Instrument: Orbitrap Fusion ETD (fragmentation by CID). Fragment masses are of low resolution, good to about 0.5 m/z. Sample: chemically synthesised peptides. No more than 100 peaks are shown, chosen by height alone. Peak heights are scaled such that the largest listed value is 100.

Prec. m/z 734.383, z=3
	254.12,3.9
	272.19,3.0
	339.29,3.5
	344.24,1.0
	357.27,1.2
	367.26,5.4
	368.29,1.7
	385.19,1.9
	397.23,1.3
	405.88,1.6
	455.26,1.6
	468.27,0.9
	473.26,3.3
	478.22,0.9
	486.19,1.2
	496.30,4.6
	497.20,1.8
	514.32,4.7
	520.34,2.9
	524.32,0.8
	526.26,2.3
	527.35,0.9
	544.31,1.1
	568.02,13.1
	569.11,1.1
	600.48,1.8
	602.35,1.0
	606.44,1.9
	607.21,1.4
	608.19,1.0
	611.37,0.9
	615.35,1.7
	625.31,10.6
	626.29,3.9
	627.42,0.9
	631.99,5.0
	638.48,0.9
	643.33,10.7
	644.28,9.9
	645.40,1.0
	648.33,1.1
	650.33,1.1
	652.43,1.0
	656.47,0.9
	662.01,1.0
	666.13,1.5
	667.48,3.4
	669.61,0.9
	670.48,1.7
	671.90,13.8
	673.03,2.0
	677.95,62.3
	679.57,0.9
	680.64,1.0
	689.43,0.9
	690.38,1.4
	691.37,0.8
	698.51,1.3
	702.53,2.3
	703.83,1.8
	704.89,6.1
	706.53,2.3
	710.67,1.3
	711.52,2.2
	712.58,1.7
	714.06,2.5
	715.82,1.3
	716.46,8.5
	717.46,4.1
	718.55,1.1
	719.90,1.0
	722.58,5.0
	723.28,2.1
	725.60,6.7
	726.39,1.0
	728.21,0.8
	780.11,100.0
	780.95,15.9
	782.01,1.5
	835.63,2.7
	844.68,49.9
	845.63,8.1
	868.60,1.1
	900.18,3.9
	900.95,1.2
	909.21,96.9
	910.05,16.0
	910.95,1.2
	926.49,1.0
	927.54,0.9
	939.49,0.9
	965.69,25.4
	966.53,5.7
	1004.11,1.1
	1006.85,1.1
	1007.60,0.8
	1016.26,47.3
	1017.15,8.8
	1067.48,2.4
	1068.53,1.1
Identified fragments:
254.12	b3-H2O
272.19	b3
367.26	b4-H2O
368.29	b4-H2O 13C
496.30	b5-H2O
497.20	b5-H2O 13C
514.32	b5
568.02	y9^2
625.31	b6-H2O
626.29	b6-H2O 13C
631.99	y10^2
643.33	b6
667.48	y11^2
671.90	y17-H2O^3
677.95	y17^3
780.11	y13^2
844.68	y14^2
909.21	y15^2
965.69	y16^2
1016.26	y17^2
1067.48	b10
1068.53	b10 13C
Candidate: AVTIEEPQAQPQVSQTRYR
Reliability: 99%
PTMs: none | Backbone bonds with an ion: 8 of 18 | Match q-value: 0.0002 | Termini: one end was not made by the enzyme | Order not fixed by the main ion series: A1-V2, P7-Q8, P11-R19